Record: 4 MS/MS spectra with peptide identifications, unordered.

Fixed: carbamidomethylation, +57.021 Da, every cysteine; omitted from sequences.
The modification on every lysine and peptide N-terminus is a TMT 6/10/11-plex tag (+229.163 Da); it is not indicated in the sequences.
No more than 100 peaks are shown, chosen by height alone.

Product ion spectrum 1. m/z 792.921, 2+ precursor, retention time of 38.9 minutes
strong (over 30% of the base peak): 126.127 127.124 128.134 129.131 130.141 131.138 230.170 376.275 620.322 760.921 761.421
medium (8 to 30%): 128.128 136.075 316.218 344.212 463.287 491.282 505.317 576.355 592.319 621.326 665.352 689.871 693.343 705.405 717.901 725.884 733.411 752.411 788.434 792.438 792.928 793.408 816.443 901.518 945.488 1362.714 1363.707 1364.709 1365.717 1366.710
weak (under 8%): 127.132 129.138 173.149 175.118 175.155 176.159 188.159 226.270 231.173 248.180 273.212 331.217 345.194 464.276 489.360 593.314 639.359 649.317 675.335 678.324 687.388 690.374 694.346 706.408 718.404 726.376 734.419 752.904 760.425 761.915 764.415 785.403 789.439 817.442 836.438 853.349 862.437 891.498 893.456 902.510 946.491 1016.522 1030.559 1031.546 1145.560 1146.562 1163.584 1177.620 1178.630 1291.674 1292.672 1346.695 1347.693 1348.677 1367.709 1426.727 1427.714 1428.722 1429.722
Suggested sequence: NFELM[Oxidation]EAEK
Assignment confidence: very strong
Lower-ranked matches: -
PTMs: oxidation on M5; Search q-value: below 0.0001
Fragment matches: reporter ion at 126.127, reporter ion at 127.124, reporter ion at 127.132, reporter ion at 128.128, reporter ion at 128.134, reporter ion at 129.131, reporter ion at 129.138, reporter ion at 130.141, reporter ion at 131.138, cleaved tag at 230.170, cleaved tag isotope at 231.173, a1 at 316.218, b1 at 344.212, y1 at 376.275, a2 at 463.287, b2 at 491.282, y2 at 505.317, y3 at 576.355, b3 at 620.322, b3 isotope at 621.326, y4-H2O at 687.388, b4 at 733.411, b4 isotope at 734.419, precursor-CH4SO++ at 760.921, precursor-CH4SO++ isotope at 761.421, y5-CH4SO at 788.434, y5-CH4SO isotope at 789.439, b5-CH4SO at 816.443, b5-CH4SO isotope at 817.442, b5-H2O at 862.437, y6-CH4SO at 901.518, b6-CH4SO at 945.488, b6-CH4SO isotope at 946.491, b7-CH4SO at 1016.522, y7-CH4SO at 1030.559, b8-CH4SO at 1145.560, b8-CH4SO isotope at 1146.562

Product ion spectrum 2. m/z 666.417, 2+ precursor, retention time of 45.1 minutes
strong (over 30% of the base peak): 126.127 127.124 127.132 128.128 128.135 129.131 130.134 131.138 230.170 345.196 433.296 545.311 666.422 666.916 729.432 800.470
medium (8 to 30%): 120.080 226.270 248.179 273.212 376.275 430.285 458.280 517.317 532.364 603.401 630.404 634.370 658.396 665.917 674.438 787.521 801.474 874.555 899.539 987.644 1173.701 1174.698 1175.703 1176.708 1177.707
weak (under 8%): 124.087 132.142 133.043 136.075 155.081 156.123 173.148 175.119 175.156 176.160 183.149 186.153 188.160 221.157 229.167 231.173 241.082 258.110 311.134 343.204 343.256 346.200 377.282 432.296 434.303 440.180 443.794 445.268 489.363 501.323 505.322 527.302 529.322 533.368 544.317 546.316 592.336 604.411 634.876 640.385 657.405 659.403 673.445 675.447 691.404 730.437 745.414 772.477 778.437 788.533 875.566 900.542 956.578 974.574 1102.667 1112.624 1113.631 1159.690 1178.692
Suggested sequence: DLSIAAVGK
Assignment confidence: very strong
Lower-ranked matches: -
PTMs: only the fixed ones; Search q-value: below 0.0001
Fragment matches: reporter ion at 126.127, reporter ion at 127.124, reporter ion at 127.132, reporter ion at 128.128, reporter ion at 128.135, reporter ion at 129.131, reporter ion at 130.134, reporter ion at 131.138, reporter ion isotope at 132.142, cleaved tag at 230.170, cleaved tag isotope at 231.173, b1 at 345.196, b1 isotope at 346.200, y1 at 376.275, a2 at 430.285, y2 at 433.296, y2 isotope at 434.303, b2 at 458.280, a3 at 517.317, b3-H2O at 527.302, y3 at 532.364, y3 isotope at 533.368, b3 at 545.311, b3 isotope at 546.316, y4 at 603.401, a4 at 630.404, b4-H2O at 640.385, precursor-H2O++ at 657.405, b4 at 658.396, b4 isotope at 659.403, precursor++ at 666.422, y5 at 674.438, b5 at 729.432, b5 isotope at 730.437, a6 at 772.477, y6 at 787.521, b6 at 800.470, b6 isotope at 801.474, y7 at 874.555, b7 at 899.539, b7 isotope at 900.542, y8 at 987.644

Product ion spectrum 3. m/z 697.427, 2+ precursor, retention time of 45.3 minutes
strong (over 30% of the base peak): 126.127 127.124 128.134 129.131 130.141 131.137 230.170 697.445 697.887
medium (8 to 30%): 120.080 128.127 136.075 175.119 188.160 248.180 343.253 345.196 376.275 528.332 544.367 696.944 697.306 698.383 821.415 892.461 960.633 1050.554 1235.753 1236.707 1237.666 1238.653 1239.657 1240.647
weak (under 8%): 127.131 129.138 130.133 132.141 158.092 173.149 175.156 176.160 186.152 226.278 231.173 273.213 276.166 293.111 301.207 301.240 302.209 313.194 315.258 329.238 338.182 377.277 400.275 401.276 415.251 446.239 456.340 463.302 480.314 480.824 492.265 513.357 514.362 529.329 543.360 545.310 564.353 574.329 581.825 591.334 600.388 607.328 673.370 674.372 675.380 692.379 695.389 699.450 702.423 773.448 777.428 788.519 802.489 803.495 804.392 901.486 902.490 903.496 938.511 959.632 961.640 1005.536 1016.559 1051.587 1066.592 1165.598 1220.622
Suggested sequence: LISGVMTSK
Assignment confidence: very strong
Lower-ranked matches: -
PTMs: only the fixed ones; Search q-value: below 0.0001
Fragment matches: reporter ion at 126.127, reporter ion at 127.124, reporter ion at 127.131, reporter ion at 128.127, reporter ion at 128.134, reporter ion at 129.131, reporter ion at 129.138, reporter ion at 130.133, reporter ion at 130.141, reporter ion at 131.137, reporter ion isotope at 132.141, cleaved tag at 230.170, cleaved tag isotope at 231.173, a1 at 315.258, b1 at 343.253, y1 at 376.275, y1 isotope at 377.277, b2 at 456.340, y2 at 463.302, b3 at 543.360, y3 at 564.353, b4 at 600.388, y4 at 695.389, b5 at 699.450, y5-NH3 at 777.428, y7 at 938.511, y8 at 1051.587

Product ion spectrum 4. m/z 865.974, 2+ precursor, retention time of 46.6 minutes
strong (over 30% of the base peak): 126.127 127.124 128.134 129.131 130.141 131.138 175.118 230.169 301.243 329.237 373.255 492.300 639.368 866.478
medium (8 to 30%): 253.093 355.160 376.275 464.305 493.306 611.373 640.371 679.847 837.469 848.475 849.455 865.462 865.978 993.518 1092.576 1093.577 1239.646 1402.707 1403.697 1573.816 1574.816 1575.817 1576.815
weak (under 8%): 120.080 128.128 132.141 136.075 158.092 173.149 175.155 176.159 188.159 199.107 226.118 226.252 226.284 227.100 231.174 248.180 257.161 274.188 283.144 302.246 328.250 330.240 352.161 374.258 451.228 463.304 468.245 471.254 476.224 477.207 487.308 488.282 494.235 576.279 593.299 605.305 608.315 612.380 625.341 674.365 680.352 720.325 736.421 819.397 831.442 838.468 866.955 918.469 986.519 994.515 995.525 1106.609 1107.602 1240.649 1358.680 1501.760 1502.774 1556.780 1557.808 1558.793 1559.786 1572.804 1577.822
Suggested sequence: VYFPEQIHDVVR
Assignment confidence: very strong
Lower-ranked matches: -
PTMs: only the fixed ones; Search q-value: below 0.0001
Fragment matches: F immonium at 120.080, reporter ion at 126.127, reporter ion at 127.124, reporter ion at 128.128, reporter ion at 128.134, reporter ion at 129.131, reporter ion at 130.141, reporter ion at 131.138, reporter ion isotope at 132.141, Y immonium at 136.075, y1-NH3 at 158.092, y1 at 175.118, PE-CO internal at 199.107, PE internal at 227.100, cleaved tag at 230.169, cleaved tag isotope at 231.174, HD internal at 253.093, y2-NH3 at 257.161, y2 at 274.188, a1 at 301.243, a1 isotope at 302.246, b1 at 329.237, b1 isotope at 330.240, HDV internal at 352.161, PEQ internal at 355.160, y3 at 373.255, y3 isotope at 374.258, HDVV internal at 451.228, a2 at 464.305, PEQI internal at 468.245, y4-NH3 at 471.254, y4 at 488.282, b2 at 492.300, b2 isotope at 493.306, QIHD internal at 494.235, PEQIH internal at 605.305, y5-NH3 at 608.315, a3 at 611.373, a3 isotope at 612.380, y5 at 625.341, b3 at 639.368, b3 isotope at 640.371, b9++ at 679.847, b9++ isotope at 680.352, PEQIHD internal at 720.325, b4 at 736.421, y7-H2O at 848.475, y7-NH3 at 849.455, b6 at 993.518, b6 isotope at 994.515, b6 2nd isotope at 995.525, y9 at 1092.576, y9 isotope at 1093.577, b7 at 1106.609, y10 at 1239.646, y10 isotope at 1240.649, b9 at 1358.680, y11 at 1402.707

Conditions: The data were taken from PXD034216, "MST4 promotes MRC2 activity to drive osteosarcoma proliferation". Biological source: Homo sapiens. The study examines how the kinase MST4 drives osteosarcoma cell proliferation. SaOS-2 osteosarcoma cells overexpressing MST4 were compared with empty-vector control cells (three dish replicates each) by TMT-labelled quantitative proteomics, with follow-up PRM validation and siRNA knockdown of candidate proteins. Recorded for this sample: strain: SaOS-2; material: osteosarcoma cells; tmt mix: MST4 overexpression and empty vector control, three replicates each. For digestion, trypsin was used. Tandem mass spectra were obtained on Orbitrap Fusion by means of HCD fragmentation.